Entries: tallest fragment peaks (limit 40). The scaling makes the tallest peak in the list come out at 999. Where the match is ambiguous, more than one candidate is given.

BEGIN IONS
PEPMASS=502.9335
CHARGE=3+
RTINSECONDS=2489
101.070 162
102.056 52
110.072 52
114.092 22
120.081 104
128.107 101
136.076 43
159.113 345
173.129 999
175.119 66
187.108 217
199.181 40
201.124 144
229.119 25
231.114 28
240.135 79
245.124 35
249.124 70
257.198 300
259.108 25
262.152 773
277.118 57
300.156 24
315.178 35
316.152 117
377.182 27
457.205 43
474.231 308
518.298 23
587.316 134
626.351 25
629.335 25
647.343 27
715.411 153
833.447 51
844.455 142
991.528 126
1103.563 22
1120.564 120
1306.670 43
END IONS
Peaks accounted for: 175.119 = y1 | 262.152 = y2 | 377.182 = y3 | 474.231 = y4 | 587.316 = y5 | 715.411 = y6 | 844.455 = y7 | 991.528 = y8 | 1120.564 = y9 | 1306.670 = y11 | 201.124 = b2 | 245.124 = y2-NH3 | 457.205 = y4-NH3 | 173.129 = a2 | 159.113 = int. VS-CO | 187.108 = int. VS | 229.119 = int. VE | 249.124 = int. EF-CO | 259.108 = int. EF-H2O | 277.118 = int. EF | 316.152 = int. SVE | 518.298 = int. FEKI | 102.056 = imm. E | 120.081 = imm. F
Matches:
  TVSVEFEKIPDSR - very strong
Elemental formula: C66H107N17O23
Share of listed intensity explained: 80%
Bonds covered: 10 of 12
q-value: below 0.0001

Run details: Sample details: material: cell pellet. The digesting enzyme was trypsin. The mass spectrometer used for acquisition was Q Exactive.